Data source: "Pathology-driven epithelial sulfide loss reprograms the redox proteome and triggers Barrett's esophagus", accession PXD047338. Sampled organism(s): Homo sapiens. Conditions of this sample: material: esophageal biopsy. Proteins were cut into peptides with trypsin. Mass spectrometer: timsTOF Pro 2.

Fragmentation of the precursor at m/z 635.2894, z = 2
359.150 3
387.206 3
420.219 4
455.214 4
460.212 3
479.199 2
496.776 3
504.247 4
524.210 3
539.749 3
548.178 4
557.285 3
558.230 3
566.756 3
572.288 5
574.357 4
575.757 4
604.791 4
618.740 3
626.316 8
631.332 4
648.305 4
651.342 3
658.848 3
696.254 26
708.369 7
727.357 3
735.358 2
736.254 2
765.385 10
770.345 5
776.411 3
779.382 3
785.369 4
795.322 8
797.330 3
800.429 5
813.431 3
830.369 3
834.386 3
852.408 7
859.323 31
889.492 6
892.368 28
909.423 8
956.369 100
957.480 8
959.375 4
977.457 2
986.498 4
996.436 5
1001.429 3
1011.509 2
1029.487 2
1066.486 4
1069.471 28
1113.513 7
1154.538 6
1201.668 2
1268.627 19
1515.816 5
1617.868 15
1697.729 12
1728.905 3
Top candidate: SILPYGDSM[+15.9949]DR
ID confidence: very high, 99%
Other candidates: none
Molecular formula: C53H84N14O20S | Mass error: -5.1 ppm | Bond coverage: 6 of 10 | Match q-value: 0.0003 | Taxon: Homo sapiens
Fragment ions: 460.212 y4-CH4SO; 524.210 y4; 631.332 b6; 696.254 y6; 795.322 y7-CH4SO; 859.323 y7; 892.368 y8-CH4SO; 956.369 y8; 1069.471 y9